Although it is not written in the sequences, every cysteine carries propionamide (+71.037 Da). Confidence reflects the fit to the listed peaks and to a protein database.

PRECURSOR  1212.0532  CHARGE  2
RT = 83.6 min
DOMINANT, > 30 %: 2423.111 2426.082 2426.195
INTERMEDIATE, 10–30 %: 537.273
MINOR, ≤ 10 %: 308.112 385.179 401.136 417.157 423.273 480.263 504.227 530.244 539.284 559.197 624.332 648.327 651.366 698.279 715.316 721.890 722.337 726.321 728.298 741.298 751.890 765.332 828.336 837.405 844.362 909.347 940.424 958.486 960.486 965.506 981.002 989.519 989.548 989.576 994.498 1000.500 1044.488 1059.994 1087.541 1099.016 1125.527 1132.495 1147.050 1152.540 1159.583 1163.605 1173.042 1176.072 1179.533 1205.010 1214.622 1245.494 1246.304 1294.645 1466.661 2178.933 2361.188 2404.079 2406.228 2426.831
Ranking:
1. CNQIANELCECPELLGSAFR (confidence 0.90)
PTMs: only the fixed ones
Theoretical neutral mass: 2422.1079 Da
Precursor error: -6.6 ppm
Matched intensity: 12%
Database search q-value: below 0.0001
Protein match: Glutamate--cysteine ligase catalytic subunit (GCLC, P48506)
Protein's organism: Homo sapiens
Fragment annotation: {"417.157": "b3+", "480.263": "y4+", "530.244": "b4+", "537.273": "y5+", "698.279": "b6-NH3+", "715.316": "b6+", "844.362": "b7+", "940.424": "b8-NH3+", "989.548": "y9+", "1163.605": "y10+", "1466.661": "y12+"}

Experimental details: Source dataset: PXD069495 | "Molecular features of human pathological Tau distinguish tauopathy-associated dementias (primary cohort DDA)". Material from Homo sapiens was analysed. Conditions of this sample: material: cerebral cortex; clinical group: chronic traumatic encephalopathy; extract: sarkosyl-insoluble fraction. The protease used was trypsin. MS/MS acquired on timsTOF Pro.